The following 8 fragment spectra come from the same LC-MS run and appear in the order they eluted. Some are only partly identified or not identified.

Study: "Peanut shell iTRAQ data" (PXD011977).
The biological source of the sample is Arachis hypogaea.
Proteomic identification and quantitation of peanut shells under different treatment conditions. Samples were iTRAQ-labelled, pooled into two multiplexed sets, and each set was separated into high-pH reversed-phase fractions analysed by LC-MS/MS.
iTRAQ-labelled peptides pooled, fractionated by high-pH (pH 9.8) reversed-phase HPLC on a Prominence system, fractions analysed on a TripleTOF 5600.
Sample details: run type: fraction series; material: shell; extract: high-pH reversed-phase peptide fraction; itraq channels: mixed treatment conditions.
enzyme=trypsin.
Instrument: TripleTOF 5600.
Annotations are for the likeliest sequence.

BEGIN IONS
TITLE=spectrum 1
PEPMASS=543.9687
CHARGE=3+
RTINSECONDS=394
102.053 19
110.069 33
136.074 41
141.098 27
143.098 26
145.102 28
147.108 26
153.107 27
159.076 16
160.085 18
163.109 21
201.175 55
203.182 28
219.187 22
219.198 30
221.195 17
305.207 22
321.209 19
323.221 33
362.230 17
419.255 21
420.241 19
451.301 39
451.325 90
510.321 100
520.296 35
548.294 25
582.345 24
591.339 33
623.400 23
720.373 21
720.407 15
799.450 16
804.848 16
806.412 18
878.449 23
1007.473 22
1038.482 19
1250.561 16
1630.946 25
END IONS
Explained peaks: no ion series assigned
Suggested sequence: unassigned

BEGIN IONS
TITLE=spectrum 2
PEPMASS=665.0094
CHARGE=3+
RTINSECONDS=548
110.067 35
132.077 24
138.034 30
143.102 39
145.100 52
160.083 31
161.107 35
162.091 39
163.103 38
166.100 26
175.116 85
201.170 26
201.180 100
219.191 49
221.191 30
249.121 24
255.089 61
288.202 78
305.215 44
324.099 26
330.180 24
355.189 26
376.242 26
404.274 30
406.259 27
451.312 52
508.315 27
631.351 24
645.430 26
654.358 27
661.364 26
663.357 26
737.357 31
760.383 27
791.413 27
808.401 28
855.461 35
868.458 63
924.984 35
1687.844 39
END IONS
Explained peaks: no ion series assigned
Suggested sequence: unknown

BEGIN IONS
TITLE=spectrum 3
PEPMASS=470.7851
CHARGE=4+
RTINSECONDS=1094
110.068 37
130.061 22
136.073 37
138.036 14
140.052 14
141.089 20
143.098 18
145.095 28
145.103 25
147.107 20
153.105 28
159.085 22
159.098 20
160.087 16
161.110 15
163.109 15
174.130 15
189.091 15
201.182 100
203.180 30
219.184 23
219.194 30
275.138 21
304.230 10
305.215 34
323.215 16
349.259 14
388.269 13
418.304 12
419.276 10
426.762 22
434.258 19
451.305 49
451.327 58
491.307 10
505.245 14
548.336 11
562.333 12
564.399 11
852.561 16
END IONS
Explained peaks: no ion series assigned
Suggested sequence: unknown

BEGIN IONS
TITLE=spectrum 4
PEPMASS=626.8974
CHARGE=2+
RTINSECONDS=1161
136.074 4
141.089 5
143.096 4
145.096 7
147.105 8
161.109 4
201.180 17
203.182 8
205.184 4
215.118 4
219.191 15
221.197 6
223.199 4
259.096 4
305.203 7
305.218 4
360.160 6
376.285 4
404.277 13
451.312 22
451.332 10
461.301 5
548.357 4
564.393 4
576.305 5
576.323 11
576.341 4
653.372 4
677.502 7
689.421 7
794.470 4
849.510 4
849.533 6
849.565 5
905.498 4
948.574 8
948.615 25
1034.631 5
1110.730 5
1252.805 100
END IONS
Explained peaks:
451.312,y1
849.510,y7
404.277,b1
376.285,a1
Suggested sequence: [iTRAQ8plex]-VAAGAAGK[iTRAQ8plex]
Certainty: 25%
Also possible: none of these (prob. 75%)

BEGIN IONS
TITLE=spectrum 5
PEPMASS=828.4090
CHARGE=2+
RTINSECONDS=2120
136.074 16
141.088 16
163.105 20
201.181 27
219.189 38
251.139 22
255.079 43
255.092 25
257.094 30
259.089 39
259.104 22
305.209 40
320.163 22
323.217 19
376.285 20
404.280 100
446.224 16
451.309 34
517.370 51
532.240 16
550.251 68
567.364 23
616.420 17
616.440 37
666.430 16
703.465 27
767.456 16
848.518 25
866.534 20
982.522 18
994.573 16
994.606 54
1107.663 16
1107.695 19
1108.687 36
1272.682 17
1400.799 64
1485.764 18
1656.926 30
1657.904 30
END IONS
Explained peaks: no ion series assigned
Suggested sequence: no reliable match

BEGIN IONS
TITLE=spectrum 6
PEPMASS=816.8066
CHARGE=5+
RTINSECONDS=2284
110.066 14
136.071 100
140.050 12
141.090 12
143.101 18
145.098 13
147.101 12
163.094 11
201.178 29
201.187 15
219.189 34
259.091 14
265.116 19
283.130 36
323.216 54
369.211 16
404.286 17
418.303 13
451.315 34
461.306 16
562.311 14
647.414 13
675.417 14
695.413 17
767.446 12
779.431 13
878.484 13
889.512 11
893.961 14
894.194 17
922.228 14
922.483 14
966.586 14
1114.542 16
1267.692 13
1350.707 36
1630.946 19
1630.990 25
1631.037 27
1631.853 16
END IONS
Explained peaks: no ion series assigned
Suggested sequence: unassigned

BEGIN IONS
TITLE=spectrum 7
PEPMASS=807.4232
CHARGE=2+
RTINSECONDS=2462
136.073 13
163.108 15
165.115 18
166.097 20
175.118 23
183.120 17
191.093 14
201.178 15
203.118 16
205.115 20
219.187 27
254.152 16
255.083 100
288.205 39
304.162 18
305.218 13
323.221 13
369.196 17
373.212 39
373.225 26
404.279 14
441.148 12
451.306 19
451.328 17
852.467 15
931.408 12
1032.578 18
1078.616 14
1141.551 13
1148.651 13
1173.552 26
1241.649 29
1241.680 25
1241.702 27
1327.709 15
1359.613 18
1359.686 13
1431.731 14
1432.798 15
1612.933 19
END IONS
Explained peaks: no ion series assigned
Suggested sequence: unidentified

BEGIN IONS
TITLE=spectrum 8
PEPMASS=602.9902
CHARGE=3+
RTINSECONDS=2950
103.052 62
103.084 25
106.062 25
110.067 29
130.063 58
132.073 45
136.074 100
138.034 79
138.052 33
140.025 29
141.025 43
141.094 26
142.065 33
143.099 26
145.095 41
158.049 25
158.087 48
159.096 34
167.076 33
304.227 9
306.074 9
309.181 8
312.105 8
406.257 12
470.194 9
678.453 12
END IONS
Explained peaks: no ion series assigned
Suggested sequence: no peptide assigned